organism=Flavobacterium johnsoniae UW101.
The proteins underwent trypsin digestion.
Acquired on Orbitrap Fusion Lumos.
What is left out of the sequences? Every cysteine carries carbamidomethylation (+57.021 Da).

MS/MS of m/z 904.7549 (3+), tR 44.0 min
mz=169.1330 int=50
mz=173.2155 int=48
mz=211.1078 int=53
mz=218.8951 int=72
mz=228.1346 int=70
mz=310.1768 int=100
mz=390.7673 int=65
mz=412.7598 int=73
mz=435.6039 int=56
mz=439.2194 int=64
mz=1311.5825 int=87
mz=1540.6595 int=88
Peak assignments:
310.1768	y2
439.2194	y3
1311.5825	y10
1540.6595	y12
228.1346	b2
211.1078	b2-17
Putative peptide: LNDDLTKPFQNDQFFFSSEEYK [0.60]